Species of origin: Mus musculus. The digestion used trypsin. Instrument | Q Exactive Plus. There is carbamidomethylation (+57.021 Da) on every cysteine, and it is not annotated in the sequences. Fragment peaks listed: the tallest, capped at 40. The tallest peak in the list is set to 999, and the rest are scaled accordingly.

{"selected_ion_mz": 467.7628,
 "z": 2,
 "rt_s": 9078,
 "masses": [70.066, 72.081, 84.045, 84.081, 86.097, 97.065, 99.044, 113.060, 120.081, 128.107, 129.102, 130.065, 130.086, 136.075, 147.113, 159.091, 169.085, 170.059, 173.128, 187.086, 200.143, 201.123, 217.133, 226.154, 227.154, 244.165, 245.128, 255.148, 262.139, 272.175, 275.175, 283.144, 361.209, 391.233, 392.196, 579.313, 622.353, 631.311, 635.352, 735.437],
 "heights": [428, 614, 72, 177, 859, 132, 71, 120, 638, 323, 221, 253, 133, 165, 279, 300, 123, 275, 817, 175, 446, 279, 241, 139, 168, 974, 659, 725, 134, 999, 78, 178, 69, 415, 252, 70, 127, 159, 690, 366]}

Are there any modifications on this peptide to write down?
No modifications to list.

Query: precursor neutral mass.
Take the m/z, subtract 1.00728, multiply what remains by 2, and you get 933.511 Da.

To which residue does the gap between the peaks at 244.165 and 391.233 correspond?
Measured gap 147.068 versus residue mass 147.068: a match to phenylalanine (F).

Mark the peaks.
147.113 = y_1 +K, 244.165 = y_2 +P, 391.233 = y_3 +F, 635.352 = y_5 +PF, 129.102 = y_1-H2O, 130.086 = y_1-NH3, 226.154 = y_2-H2O, 272.175 = a_2, 217.133 = internal PF-CO, 245.128 = internal PF, 392.196 = internal PFF, 70.066 = imm(P), 84.081 = imm(K-NH3), 86.097 = imm(L/I), 120.081 = imm(F), 159.091 = imm(W)

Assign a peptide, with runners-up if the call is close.
WLPFFPK
Probability: 0.99

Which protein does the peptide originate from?
Rho guanine nucleotide exchange factor 11 (Arhgef11, Q68FM7), residues 548 to 554.

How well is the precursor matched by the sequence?
Against the calculated m/z of 467.7629, the error is -0.2 ppm.